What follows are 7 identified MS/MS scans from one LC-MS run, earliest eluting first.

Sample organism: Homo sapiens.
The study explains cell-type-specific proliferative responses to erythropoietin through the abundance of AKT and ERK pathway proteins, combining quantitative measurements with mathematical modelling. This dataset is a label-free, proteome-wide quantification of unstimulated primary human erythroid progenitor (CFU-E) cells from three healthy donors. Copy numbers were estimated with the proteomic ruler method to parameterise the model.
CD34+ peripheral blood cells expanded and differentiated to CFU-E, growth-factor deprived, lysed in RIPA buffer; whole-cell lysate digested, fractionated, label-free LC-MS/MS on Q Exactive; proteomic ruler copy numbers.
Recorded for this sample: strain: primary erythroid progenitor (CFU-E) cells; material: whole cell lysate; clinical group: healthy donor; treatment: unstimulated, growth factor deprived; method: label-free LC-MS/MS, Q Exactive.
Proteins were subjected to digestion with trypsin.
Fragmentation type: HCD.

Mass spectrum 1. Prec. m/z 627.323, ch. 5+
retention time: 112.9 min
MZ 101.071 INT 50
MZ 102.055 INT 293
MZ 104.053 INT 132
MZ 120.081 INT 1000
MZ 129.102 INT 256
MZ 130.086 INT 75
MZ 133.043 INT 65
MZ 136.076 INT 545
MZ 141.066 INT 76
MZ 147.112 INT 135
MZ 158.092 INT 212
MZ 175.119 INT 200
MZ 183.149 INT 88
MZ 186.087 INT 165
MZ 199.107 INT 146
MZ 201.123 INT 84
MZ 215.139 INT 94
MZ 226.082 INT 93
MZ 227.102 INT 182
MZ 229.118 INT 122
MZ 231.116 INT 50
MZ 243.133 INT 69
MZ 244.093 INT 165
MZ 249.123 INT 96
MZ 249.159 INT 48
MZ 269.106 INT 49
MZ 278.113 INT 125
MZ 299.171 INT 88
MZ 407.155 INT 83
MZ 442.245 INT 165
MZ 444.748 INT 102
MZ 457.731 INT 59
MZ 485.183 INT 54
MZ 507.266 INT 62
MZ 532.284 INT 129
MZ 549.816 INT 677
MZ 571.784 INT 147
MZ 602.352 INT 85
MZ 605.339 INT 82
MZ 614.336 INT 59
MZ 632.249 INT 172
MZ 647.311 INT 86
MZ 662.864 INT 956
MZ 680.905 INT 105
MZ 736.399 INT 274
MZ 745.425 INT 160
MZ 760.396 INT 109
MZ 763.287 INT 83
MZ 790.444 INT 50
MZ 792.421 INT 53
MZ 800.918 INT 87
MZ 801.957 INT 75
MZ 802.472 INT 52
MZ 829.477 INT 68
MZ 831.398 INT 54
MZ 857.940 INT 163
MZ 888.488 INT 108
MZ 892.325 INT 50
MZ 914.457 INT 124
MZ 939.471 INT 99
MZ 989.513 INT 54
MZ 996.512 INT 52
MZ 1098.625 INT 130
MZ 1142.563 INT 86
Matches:
1) NALKQETEVELYNEFPEPIKLDKNDR, 99%
Protein: Ras-related protein Rab-7a (RAB7A, P51149)
Peak identities: 101.071 is imm. Q; 102.055 is imm. E; 120.081 is imm. F; 136.076 is imm. Y; 158.092 is a2; 175.119 is y1; 186.087 is b2; 199.107 is internal-PE-CO; 201.123 is internal-EV-CO; 215.139 is internal-EL-CO; 226.082 is internal-NE-H2O; 227.102 is internal-PE; 229.118 is internal-EV; 243.133 is internal-EL; 244.093 is internal-NE; 278.113 is internal-YN; 299.171 is b3; 407.155 is internal-YNE; 442.245 is y11+++; 444.748 is y7++; 457.731 is b8++; 507.266 is b9++; 532.284 is y4; 549.816 is y9++; 571.784 is b10++; 614.336 is y10++; 647.311 is y5; 662.864 is y11++; 736.399 is y12++; 760.396 is y6; 800.918 is y13++; 831.398 is b14++; 857.940 is y14++; 888.488 is y7; 914.457 is b8; 939.471 is y15++; 1098.625 is y9; 1142.563 is b10

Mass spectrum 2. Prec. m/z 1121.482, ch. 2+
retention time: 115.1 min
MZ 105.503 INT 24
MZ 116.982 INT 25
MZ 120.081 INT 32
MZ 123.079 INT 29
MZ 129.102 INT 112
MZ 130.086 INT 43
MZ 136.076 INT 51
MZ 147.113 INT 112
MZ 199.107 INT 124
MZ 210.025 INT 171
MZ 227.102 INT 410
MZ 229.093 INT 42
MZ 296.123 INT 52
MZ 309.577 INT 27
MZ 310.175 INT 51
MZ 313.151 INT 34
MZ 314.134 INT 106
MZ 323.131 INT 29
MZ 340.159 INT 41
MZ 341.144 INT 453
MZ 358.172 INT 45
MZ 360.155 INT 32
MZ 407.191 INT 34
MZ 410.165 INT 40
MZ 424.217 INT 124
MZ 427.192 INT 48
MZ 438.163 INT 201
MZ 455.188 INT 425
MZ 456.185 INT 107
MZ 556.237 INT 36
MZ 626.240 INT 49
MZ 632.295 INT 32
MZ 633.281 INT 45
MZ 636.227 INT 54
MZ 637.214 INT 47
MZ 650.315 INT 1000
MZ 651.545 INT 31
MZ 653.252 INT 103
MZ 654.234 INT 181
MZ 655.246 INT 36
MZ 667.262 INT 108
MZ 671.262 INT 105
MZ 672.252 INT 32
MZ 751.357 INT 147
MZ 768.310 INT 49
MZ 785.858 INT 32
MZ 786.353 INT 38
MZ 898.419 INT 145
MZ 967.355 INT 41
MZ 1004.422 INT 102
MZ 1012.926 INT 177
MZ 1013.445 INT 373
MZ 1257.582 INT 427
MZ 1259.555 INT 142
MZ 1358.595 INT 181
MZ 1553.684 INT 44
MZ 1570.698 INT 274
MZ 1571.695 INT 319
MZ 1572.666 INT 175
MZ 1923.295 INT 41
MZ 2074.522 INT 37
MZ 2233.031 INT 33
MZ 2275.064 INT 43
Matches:
1) DTPENNPDTPFDFTPENYK selected as M+1, 90%
Protein: NADH dehydrogenase [ubiquinone] flavoprotein 2, mitochondrial (NDUFV2, P19404)
Peak identities: 120.081 is imm. F; 129.102 is y1-H2O; 130.086 is y1-NH3; 136.076 is imm. Y; 147.113 is y1; 199.107 is internal-TP; 227.102 is internal-PE; 229.093 is internal-NN; 296.123 is b3-H2O; 310.175 is y2; 314.134 is b3; 341.144 is internal-PEN; 360.155 is internal-PFD; 407.191 is y3-NH3; 424.217 is y3; 455.188 is internal-PENN; 632.295 is y5-H2O; 633.281 is y5-NH3; 650.315 is y5; 653.252 is b6-H2O; 654.234 is b6-NH3; 667.262 is internal-PENNPD; 671.262 is b6; 751.357 is y6; 768.310 is b7; 785.858 is y13++; 786.353 is y13++ 13C; 898.419 is y7; 967.355 is b9-NH3; 1004.422 is y17-NH3++; 1013.445 is y8; 1257.582 is y10; 1553.684 is y13-NH3; 1570.698 is y13; 1571.695 is y13 13C

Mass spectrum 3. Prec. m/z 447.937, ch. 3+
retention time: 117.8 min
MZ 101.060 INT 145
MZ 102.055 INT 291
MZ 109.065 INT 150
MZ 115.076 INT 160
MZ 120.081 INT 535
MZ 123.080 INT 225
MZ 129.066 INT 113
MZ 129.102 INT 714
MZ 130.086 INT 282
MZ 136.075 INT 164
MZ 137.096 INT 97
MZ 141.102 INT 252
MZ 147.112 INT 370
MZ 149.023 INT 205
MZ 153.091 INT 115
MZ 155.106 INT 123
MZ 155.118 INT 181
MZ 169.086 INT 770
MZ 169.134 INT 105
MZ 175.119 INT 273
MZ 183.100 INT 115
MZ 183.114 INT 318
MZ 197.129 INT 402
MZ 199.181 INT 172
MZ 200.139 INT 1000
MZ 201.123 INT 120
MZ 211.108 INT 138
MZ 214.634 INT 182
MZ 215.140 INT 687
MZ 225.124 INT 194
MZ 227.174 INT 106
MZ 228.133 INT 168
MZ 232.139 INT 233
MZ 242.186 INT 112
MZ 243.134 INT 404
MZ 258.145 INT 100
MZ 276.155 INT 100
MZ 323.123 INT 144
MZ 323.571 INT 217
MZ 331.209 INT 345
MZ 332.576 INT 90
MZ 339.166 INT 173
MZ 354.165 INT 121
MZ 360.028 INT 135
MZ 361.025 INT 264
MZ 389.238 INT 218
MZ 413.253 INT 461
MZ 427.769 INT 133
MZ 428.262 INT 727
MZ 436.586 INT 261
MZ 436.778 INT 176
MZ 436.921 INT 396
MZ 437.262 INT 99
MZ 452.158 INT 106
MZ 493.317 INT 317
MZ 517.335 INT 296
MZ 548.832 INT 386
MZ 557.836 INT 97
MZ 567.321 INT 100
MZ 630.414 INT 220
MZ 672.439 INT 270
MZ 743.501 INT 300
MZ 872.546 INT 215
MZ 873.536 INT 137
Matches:
1) NLEIELLKLEK, 99%
Protein: HAUS augmin-like complex subunit 2 (HAUS2, Q9NVX0)
Peak identities: 102.055 is imm. E; 129.102 is y1-H2O; 130.086 is y1-NH3; 147.112 is y1; 200.139 is a2; 211.108 is b2-NH3; 228.133 is b2; 258.145 is y2-H2O; 276.155 is y2; 339.166 is b3-H2O; 389.238 is y3; 427.769 is y7-H2O++; 428.262 is y7-NH3++; 436.778 is y7++; 493.317 is y8++; 517.335 is y4; 548.832 is y9-H2O++; 557.836 is y9++; 630.414 is y5; 743.501 is y6; 872.546 is y7

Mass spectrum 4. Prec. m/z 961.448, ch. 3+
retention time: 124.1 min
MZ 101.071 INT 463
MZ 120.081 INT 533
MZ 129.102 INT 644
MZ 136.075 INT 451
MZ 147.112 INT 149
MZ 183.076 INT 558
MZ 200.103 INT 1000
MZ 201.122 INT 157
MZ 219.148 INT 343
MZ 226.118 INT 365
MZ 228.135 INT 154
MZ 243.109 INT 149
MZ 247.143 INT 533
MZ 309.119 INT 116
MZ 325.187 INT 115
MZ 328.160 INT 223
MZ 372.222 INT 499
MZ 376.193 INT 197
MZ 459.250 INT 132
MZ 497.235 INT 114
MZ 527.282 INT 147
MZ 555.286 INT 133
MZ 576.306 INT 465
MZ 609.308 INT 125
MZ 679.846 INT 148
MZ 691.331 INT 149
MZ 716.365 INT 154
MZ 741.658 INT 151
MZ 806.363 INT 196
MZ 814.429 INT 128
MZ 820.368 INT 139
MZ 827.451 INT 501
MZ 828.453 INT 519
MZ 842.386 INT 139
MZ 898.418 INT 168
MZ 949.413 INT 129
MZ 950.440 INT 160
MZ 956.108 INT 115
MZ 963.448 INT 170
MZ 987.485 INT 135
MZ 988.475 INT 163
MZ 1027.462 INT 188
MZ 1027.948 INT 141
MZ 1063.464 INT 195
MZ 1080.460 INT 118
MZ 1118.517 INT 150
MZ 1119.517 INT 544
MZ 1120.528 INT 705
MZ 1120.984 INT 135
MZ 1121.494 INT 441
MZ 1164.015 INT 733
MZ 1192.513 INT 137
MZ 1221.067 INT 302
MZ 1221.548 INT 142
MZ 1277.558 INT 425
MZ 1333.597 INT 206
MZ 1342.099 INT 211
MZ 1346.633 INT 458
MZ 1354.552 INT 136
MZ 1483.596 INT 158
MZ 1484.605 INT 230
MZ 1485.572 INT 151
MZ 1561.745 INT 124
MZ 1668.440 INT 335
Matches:
1) AQQNLSWEEIAKEYQNEEDSLGGSR selected as M+1, 90%
Protein: 2-methoxy-6-polyprenyl-1,4-benzoquinol methylase, mitochondrial (COQ5, Q5HYK3)
Peak identities: 101.071 is imm. Q; 136.075 is imm. Y; 183.076 is b2-NH3; 200.103 is b2; 228.135 is internal-LGG; 328.160 is b3; 376.193 is y4; 555.286 is b5; 576.306 is y6; 691.331 is y7; 806.363 is y14++; 820.368 is y8; 898.418 is y16++; 949.413 is y9; 1027.462 is y18++; 1063.464 is y10; 1164.015 is y20++; 1277.558 is y22++; 1483.596 is y13; 1484.605 is y13 13C

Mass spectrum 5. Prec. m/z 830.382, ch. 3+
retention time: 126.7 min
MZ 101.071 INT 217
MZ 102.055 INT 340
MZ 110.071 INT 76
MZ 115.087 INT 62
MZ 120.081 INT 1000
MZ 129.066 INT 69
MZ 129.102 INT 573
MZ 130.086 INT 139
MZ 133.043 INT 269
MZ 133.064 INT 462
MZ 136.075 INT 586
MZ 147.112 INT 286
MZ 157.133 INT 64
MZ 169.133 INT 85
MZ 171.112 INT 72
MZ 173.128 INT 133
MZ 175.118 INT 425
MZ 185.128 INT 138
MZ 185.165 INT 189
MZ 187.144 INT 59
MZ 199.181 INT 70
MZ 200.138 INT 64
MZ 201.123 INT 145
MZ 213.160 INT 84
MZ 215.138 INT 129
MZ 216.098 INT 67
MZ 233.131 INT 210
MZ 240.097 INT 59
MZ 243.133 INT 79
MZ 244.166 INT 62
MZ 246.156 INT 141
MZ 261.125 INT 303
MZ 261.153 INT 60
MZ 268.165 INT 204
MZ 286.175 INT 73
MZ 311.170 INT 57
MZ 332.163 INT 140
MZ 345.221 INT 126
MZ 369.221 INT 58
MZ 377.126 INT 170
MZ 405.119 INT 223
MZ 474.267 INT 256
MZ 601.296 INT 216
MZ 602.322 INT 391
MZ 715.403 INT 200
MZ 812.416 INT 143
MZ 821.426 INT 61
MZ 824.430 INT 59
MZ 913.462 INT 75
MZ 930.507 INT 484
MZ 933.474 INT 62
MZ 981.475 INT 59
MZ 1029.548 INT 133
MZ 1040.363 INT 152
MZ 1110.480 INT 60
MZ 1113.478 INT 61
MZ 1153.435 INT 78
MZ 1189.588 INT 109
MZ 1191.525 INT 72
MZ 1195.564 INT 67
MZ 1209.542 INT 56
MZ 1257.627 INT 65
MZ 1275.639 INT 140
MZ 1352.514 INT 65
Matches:
1) C(cam)NFYDNKDLEC(cam)VTNLQEVAR selected as M+1, 90%
Protein: Lysosomal protective protein (CTSA, P10619)
Peak identities: 101.071 is imm. Q; 102.055 is imm. E; 120.081 is imm. F; 133.043 is a1; 136.075 is imm. Y; 171.112 is internal-VA; 173.128 is internal-VT-CO; 175.118 is y1; 201.123 is internal-VT; 215.138 is internal-LE-CO; 216.098 is internal-TN; 243.133 is internal-LE; 246.156 is y2; 345.221 is y3; 405.119 is b3-NH3; 474.267 is y4; 602.322 is y5; 715.403 is y6; 812.416 is y7-NH3; 913.462 is y8-NH3; 930.507 is y8; 1040.363 is b8-NH3; 1113.478 is b18-NH3++; 1189.588 is y10

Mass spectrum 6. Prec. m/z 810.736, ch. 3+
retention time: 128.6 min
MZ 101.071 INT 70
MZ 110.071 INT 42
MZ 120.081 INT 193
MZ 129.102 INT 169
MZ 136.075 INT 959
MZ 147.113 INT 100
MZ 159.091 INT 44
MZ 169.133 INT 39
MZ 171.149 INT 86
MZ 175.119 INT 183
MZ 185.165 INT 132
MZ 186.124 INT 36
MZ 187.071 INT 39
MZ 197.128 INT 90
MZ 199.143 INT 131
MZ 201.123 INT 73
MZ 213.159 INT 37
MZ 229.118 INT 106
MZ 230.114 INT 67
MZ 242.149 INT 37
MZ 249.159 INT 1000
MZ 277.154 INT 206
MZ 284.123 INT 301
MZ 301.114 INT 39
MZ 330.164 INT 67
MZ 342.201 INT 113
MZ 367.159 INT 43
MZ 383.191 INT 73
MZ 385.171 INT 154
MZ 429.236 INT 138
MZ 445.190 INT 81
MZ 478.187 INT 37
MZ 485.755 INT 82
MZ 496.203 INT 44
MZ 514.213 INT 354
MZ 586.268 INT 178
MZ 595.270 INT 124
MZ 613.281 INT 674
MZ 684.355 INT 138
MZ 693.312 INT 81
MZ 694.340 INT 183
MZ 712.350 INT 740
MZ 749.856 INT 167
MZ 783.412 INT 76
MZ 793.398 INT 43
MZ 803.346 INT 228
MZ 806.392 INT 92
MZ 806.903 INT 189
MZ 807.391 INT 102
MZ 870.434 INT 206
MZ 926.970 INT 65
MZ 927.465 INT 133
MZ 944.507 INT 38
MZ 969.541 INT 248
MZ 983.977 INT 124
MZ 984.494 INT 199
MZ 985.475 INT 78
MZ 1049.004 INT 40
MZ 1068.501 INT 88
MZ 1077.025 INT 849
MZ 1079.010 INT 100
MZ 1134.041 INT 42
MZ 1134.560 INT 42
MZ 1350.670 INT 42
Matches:
1) YIGENLQLLVDRPDGTYC(cam)FR selected as M+1, 90%
Protein: 60S ribosome subunit biogenesis protein NIP7 homolog (NIP7, Q9Y221)
Peak identities: 101.071 is imm. Q; 120.081 is imm. F; 136.075 is imm. Y; 175.119 is y1; 185.165 is internal-LV-CO; 187.071 is internal-GE; 213.159 is internal-LV; 242.149 is internal-LQ; 249.159 is a2; 277.154 is b2; 301.114 is internal-GEN; 586.268 is y9++; 693.312 is y11++; 749.856 is y12++; 803.346 is y6; 806.392 is y13++; 870.434 is y14++; 926.970 is y15++; 927.465 is y15++ 13C; 1068.501 is y18-NH3++; 1077.025 is y18++

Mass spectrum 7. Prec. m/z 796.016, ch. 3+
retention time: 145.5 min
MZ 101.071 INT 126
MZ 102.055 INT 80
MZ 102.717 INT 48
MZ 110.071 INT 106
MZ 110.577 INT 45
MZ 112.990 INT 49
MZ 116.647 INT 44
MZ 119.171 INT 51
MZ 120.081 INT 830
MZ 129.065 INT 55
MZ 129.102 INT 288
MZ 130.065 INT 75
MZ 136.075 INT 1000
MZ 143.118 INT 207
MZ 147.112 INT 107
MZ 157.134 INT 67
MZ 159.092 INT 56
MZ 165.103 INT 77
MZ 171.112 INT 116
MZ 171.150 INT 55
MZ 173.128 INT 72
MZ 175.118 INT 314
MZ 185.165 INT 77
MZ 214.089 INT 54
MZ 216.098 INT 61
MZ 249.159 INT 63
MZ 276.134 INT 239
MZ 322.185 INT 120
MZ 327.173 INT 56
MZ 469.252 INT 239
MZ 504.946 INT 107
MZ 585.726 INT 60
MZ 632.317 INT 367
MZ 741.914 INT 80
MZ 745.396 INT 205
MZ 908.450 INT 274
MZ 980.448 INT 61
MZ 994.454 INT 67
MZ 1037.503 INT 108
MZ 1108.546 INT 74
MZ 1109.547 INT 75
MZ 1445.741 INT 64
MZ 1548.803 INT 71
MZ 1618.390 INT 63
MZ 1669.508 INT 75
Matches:
1) FQYEC(cam)GNYSGAAEYLYFFR selected as M+1, 90%
Protein: Eukaryotic translation initiation factor 3 subunit E (EIF3E, P60228)
Peak identities: 101.071 is imm. Q; 102.055 is imm. E; 120.081 is imm. F; 129.065 is internal-GA; 136.075 is imm. Y; 175.118 is y1; 216.098 is internal-SGA; 276.134 is b2; 322.185 is y2; 469.252 is y3; 632.317 is y4; 745.396 is y5; 908.450 is y6; 1037.503 is y7; 1108.546 is y8; 1109.547 is y8 13C